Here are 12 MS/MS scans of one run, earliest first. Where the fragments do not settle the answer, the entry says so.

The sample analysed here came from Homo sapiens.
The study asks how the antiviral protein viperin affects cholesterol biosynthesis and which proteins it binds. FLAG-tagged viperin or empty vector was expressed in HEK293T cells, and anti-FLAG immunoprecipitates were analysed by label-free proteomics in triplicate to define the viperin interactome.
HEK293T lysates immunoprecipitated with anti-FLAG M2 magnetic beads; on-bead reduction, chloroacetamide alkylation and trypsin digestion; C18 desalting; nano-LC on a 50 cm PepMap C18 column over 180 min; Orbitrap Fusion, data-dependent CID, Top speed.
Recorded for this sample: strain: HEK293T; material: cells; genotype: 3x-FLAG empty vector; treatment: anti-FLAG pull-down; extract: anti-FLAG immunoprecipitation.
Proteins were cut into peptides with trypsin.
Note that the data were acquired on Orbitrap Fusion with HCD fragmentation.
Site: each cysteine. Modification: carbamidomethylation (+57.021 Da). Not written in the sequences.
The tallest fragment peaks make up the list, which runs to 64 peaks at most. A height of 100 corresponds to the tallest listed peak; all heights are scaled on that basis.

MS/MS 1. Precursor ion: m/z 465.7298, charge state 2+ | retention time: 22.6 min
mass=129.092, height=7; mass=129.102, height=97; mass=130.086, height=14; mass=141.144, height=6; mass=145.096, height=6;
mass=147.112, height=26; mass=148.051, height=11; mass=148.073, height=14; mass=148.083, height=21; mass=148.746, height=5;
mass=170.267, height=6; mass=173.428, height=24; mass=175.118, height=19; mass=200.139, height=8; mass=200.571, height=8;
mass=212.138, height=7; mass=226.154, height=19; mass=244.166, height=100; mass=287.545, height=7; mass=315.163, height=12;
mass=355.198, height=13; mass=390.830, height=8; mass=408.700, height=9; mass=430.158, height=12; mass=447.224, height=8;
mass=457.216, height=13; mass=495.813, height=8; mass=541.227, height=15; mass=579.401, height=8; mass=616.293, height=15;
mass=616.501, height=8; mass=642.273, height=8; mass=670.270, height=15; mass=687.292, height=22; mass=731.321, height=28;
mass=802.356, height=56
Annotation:
| m/z | ion |
|---|---|
| 129.102 | y1-H2O |
| 130.086 | y1-NH3 |
| 147.112 | y1 |
| 200.139 | b2 |
| 226.154 | y2-H2O |
| 244.166 | y2 |
| 315.163 | b3 |
| 355.198 | y3-H2O |
| 430.158 | internal ADNE |
| 457.216 | prec-NH3²⁺ |
| 541.227 | b5-NH3 |
| 616.293 | y5 |
| 670.270 | b6-NH3 |
| 687.292 | b6 |
| 731.321 | y6 |
| 802.356 | y7 |
Proposed sequence: KADNEEPK [secure]
Mods: none; Molecular formula: C38H63N11O16; Precursor error: -0.4 ppm; Backbone bonds with an ion: 5 of 7; Residues whose order the peaks leave open: N4-E6

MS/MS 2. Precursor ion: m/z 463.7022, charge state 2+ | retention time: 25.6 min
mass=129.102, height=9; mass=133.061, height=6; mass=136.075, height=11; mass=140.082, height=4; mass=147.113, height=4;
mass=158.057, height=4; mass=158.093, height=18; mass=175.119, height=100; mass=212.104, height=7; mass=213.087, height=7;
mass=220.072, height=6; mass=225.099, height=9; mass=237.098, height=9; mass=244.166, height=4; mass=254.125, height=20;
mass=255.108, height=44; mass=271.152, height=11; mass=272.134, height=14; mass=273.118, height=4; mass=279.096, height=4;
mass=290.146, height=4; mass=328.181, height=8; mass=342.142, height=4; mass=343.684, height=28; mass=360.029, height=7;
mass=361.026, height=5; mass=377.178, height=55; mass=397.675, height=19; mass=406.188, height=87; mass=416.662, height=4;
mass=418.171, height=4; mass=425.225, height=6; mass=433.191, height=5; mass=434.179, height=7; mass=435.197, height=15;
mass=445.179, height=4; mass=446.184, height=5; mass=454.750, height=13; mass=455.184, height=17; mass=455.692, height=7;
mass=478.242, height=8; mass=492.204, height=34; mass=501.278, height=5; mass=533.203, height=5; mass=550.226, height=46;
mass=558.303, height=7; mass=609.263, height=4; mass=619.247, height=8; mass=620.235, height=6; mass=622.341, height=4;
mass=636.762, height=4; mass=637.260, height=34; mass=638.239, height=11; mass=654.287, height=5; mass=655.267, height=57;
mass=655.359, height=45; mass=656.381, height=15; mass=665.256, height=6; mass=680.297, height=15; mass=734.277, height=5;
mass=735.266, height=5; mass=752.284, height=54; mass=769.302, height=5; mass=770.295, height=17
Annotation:
| m/z | ion |
|---|---|
| 136.075 | imm Y |
| 158.093 | y1-NH3 |
| 175.119 | y1 |
| 254.125 | b2-H2O |
| 255.108 | b2-NH3 |
| 272.134 | b2 |
| 273.118 | y2-NH3 |
| 279.096 | internal YD |
| 290.146 | y2 |
| 377.178 | y3 |
| 397.675 | y6-NH3²⁺ |
| 406.188 | y6²⁺ |
| 418.171 | b3-NH3 |
| 435.197 | b3 |
| 455.184 | prec-NH3²⁺ |
| 492.204 | y4 |
| 533.203 | b4-NH3 |
| 550.226 | b4 |
| 609.263 | a5 |
| 619.247 | b5-H2O |
| 620.235 | b5-NH3 |
| 637.260 | b5 |
| 638.239 | y5-NH3 |
| 655.267 | y5 |
| 734.277 | b6-H2O |
| 752.284 | b6 |
Proposed sequence: DRYDSDR [secure]
Mods: none; Molecular formula: C36H55N13O16; Precursor error: +0.9 ppm; Backbone bonds with an ion: 6 of 6; Residues whose order the peaks leave open: none

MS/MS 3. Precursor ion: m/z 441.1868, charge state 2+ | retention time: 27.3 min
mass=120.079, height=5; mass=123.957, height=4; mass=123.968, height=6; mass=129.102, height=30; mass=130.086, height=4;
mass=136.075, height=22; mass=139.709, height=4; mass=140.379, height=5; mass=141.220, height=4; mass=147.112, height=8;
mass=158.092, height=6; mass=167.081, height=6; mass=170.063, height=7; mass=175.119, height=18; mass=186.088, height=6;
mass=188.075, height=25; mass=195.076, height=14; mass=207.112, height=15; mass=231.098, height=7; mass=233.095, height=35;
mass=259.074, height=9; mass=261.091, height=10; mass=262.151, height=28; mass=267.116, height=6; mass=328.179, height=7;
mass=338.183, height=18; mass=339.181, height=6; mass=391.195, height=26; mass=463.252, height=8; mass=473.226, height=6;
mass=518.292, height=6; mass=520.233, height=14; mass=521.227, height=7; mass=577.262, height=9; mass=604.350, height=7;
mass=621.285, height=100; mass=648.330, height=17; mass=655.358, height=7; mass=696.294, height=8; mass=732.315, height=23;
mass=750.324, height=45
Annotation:
| m/z | ion |
|---|---|
| 158.092 | y1-NH3 |
| 175.119 | y1 |
| 231.098 | internal ET |
| 233.095 | a2 |
| 261.091 | b2 |
| 262.151 | y2 |
| 391.195 | y3 |
| 520.233 | y4 |
| 621.285 | y5 |
| 732.315 | y6-H2O |
| 750.324 | y6 |
Proposed sequence: METEESR [secure]
Mods: none; Molecular formula: C33H56N10O16S; Precursor error: -0.7 ppm; Backbone bonds with an ion: 6 of 6; Residues whose order the peaks leave open: none

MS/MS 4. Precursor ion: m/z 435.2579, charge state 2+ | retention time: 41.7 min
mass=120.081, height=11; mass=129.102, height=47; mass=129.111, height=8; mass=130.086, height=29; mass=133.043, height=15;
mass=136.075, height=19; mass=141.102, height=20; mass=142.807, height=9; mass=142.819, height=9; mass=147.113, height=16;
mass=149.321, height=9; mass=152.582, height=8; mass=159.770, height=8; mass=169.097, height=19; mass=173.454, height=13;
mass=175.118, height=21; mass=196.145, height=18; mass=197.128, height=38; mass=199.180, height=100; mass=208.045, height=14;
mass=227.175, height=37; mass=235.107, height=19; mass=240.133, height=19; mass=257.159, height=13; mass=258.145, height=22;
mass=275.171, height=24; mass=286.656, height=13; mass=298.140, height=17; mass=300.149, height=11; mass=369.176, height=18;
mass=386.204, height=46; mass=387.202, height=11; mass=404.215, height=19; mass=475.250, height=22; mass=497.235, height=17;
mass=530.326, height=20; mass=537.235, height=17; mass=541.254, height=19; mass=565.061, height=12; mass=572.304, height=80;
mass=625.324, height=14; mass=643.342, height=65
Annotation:
| m/z | ion |
|---|---|
| 129.102 | y1-H2O |
| 130.086 | y1-NH3 |
| 141.102 | internal AP-CO |
| 147.113 | y1 |
| 169.097 | internal AP |
| 199.180 | a2 |
| 227.175 | b2 |
| 240.133 | internal APA |
| 257.159 | y2-H2O |
| 258.145 | y2-NH3 |
| 275.171 | y2 |
| 286.656 | y5²⁺ |
| 298.140 | internal PAE |
| 369.176 | internal APAE |
| 386.204 | y3-H2O |
| 404.215 | y3 |
| 475.250 | y4 |
| 572.304 | y5 |
| 625.324 | y6-H2O |
| 643.342 | y6 |
Proposed sequence: IIAPAEQK [secure]
Mods: none; Molecular formula: C39H68N10O12; Precursor error: -0.7 ppm; Backbone bonds with an ion: 6 of 7; Residues whose order the peaks leave open: none

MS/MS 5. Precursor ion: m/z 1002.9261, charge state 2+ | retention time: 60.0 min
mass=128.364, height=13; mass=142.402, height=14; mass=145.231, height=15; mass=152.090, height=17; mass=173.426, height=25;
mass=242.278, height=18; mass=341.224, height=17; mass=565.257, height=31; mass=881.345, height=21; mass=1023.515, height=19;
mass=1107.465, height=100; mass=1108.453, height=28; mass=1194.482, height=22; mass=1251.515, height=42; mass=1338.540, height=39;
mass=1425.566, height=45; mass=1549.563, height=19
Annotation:
| m/z | ion |
|---|---|
| 565.257 | y5 |
| 881.345 | y9 |
| 1107.465 | y11 |
| 1194.482 | y12 |
| 1251.515 | y13 |
| 1338.540 | y14 |
| 1425.566 | y15 |
Proposed sequence: LATMYSSGSPEGGSDSSESR [probable]
Mods: none; Molecular formula: C79H125N23O36S; Precursor error: -0.1 ppm; Backbone bonds with an ion: 7 of 19; Residues whose order the peaks leave open: L1-Y5, P10-E11, G12-D15, S16-R20

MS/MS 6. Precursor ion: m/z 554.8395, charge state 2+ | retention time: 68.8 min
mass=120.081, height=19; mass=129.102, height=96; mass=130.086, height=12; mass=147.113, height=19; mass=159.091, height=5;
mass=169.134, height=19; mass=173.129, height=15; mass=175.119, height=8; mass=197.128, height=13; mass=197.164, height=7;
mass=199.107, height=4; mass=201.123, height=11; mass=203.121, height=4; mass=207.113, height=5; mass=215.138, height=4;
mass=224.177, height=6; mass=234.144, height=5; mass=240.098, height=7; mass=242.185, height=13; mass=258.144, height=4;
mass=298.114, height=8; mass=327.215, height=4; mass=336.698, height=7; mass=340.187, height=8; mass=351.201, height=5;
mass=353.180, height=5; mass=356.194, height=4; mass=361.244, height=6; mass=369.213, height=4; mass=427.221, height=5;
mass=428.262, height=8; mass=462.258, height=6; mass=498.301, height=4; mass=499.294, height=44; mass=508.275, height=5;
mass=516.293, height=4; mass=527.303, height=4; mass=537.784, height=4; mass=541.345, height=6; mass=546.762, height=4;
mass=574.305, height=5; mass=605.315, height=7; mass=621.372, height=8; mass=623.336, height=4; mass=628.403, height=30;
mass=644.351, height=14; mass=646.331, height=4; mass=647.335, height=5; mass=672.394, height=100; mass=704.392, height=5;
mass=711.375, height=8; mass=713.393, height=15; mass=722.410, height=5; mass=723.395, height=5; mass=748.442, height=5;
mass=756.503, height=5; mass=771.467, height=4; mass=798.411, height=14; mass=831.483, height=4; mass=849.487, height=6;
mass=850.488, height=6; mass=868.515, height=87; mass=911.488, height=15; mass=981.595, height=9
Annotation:
| m/z | ion |
|---|---|
| 129.102 | y1-H2O |
| 130.086 | y1-NH3 |
| 147.113 | y1 |
| 240.098 | b2 |
| 353.180 | b3 |
| 361.244 | y3 |
| 628.403 | y6 |
| 748.442 | b7 |
| 756.503 | y7 |
| 831.483 | b8-H2O |
| 849.487 | b8 |
| 850.488 | b8 13C |
Proposed sequence: (-17.03)-QQIKPAVTIK [probable]
Mods: cyclisation to pyroglutamate on the N-terminus; Molecular formula: C51H89N13O14; Precursor error: -0.7 ppm; Backbone bonds with an ion: 6 of 9; Residues whose order the peaks leave open: Q1-Q2, P5-V7
Further peaks fit a co-eluting peptide: KLPVPLESVK (2+, m/z 555.35): b2 242.185, y4 462.258, y6 672.394, y8 868.515, y9 981.595

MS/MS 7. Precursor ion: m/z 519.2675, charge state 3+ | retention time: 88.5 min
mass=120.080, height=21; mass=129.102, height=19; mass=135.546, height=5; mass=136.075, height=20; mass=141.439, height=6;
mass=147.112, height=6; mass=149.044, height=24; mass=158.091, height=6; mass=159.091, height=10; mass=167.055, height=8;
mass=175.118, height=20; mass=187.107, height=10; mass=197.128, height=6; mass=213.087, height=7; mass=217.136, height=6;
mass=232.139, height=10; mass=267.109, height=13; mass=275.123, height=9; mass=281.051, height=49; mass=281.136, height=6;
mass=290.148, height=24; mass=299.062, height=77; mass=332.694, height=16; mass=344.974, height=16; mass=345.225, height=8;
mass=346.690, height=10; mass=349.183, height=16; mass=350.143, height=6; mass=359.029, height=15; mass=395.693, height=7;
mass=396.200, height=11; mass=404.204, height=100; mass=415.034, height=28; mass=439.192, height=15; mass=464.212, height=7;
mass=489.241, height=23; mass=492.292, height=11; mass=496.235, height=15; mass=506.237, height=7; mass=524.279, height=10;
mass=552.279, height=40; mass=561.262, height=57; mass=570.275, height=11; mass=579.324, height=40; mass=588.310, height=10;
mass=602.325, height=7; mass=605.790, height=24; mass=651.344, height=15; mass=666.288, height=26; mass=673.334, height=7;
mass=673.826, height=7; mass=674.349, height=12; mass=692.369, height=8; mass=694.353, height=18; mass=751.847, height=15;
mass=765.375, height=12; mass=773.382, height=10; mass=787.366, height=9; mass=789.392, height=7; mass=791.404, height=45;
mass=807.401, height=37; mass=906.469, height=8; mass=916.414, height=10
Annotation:
| m/z | ion |
|---|---|
| 120.080 | imm F |
| 158.091 | y1-NH3 |
| 175.118 | y1 |
| 267.109 | b2 |
| 345.225 | y3 |
| 350.143 | b3-H2O |
| 396.200 | y7²⁺ |
| 439.192 | b4 |
| 489.241 | b9²⁺ |
| 492.292 | y4 |
| 524.279 | a5 |
| 552.279 | b5 |
| 579.324 | y5 |
| 651.344 | b6 |
| 694.353 | y6 |
| 773.382 | y7-H2O |
| 791.404 | y7 |
Proposed sequence: HETALVNPDSFGIR [secure]
Mods: none; Molecular formula: C68H106N20O22; Precursor error: +1.0 ppm; Backbone bonds with an ion: 10 of 13; Residues whose order the peaks leave open: H1-E2, T3-A4, G12-I13

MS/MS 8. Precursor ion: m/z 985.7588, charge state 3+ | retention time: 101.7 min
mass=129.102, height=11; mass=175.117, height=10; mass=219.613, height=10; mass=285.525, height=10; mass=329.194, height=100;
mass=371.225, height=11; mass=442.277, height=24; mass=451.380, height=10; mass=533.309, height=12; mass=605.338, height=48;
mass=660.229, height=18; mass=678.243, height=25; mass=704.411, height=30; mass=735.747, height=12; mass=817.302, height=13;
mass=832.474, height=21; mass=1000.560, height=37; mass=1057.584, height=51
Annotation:
| m/z | ion |
|---|---|
| 175.117 | y1 |
| 329.194 | y3 |
| 442.277 | y4 |
| 605.338 | y5 |
| 660.229 | b6-H2O |
| 678.243 | b6 |
| 704.411 | y6 |
| 832.474 | y7 |
| 1000.560 | y9 |
| 1057.584 | y10 |
Proposed sequence: TCETGEPMEAESGDTSSEGPAQVYLPGR [probable]
Mods: only the fixed ones; Molecular formula: C120H187N33O50S2; Precursor error: -0.0 ppm; Backbone bonds with an ion: 9 of 27; Residues whose order the peaks leave open: T1-E6, P7-E18, P20-A21, P26-G27

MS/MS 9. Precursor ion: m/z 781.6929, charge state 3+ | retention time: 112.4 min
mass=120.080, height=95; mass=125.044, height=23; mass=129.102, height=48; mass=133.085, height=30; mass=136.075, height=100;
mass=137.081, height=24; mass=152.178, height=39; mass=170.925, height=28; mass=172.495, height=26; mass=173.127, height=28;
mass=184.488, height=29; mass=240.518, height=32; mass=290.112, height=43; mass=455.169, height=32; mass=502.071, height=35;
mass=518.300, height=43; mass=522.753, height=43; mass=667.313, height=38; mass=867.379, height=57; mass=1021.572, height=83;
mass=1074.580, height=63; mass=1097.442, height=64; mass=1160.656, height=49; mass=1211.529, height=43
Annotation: nothing assigned
Proposed sequence: not identified

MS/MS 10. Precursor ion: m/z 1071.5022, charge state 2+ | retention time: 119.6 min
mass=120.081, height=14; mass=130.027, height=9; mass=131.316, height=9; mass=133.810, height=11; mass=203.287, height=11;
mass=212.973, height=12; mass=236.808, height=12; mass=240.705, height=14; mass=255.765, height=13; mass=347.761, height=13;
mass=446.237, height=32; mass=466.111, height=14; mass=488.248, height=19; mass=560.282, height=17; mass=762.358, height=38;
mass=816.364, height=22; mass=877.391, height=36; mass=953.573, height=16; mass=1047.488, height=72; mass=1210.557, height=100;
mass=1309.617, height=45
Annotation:
| m/z | ion |
|---|---|
| 120.081 | imm F |
| 446.237 | y4 |
| 560.282 | y5 |
| 762.358 | y7 |
| 816.364 | b8-NH3 |
| 877.391 | y8 |
| 1047.488 | y10 |
| 1210.557 | y11 |
| 1309.617 | y12 |
Proposed sequence: ETFGVNNAVYGIDAMNPSSR [probable]
Mods: none; Molecular formula: C91H140N26O32S; Precursor error: +2.4 ppm; Backbone bonds with an ion: 7 of 19; Residues whose order the peaks leave open: E1-A8, G11-I12, A14-M15, P17-R20

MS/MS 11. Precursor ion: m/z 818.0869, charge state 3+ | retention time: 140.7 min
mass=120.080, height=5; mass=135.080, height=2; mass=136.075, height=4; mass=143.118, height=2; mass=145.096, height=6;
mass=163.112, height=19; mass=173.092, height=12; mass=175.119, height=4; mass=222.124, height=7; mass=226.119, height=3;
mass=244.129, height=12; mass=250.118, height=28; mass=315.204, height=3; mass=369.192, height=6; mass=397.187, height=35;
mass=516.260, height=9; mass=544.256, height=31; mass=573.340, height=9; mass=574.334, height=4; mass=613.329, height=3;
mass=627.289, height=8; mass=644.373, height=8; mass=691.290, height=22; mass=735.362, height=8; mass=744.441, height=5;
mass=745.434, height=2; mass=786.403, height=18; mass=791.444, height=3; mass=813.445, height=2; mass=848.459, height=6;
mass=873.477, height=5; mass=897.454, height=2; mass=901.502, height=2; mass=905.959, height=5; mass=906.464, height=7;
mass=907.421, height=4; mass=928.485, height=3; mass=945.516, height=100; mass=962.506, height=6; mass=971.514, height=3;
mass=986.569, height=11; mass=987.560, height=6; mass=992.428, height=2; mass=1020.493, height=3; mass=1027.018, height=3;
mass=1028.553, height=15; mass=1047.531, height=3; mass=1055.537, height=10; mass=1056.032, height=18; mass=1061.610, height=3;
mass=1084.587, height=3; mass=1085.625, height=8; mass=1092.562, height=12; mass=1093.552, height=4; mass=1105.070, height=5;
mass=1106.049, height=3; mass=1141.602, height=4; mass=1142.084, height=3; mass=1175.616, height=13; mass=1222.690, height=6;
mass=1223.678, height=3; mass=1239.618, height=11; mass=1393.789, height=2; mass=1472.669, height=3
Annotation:
| m/z | ion |
|---|---|
| 145.096 | a2 |
| 173.092 | b2 |
| 175.119 | y1 |
| 226.119 | b3-H2O |
| 244.129 | b3 |
| 574.334 | y6 |
| 744.441 | y8 |
| 873.477 | y9 |
| 897.454 | y17-NH3²⁺ |
| 905.959 | y17²⁺ |
| 906.464 | y17²⁺ 13C |
| 962.506 | y18²⁺ |
| 986.569 | y10 |
| 1027.018 | y19²⁺ |
| 1055.537 | y20²⁺ |
| 1056.032 | y20²⁺ 13C |
| 1085.625 | y11 |
| 1105.070 | y21²⁺ |
| 1222.690 | y12 |
Proposed sequence: TAAVGEICEEGLHVLEGLAASGLR [secure]
Mods: only the fixed ones; Molecular formula: C104H174N30O36S; Precursor error: -1.6 ppm; Backbone bonds with an ion: 13 of 23; Residues whose order the peaks leave open: T1-A2, C8-L12, G17-L18, A19-L23

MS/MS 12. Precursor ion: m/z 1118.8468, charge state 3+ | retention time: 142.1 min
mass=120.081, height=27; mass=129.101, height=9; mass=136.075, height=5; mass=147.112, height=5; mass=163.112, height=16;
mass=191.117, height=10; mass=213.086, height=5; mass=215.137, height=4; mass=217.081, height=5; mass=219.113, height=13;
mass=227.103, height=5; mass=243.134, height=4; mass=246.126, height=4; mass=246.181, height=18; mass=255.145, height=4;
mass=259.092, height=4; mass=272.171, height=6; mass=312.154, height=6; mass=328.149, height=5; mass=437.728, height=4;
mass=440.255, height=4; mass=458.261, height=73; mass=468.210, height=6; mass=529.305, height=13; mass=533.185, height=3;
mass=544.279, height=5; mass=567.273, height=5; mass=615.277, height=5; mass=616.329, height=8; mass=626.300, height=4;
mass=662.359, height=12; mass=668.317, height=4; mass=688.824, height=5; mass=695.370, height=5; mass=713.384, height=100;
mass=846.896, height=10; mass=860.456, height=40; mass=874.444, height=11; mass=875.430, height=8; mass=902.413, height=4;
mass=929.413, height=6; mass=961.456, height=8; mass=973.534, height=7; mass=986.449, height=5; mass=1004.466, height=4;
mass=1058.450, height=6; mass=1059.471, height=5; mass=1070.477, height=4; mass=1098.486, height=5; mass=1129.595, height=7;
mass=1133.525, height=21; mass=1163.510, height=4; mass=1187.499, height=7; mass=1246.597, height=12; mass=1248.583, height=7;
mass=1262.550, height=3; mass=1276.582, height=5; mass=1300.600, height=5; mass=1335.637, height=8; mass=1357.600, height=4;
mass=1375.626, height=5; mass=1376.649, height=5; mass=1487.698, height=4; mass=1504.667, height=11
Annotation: nothing assigned
Proposed sequence: none found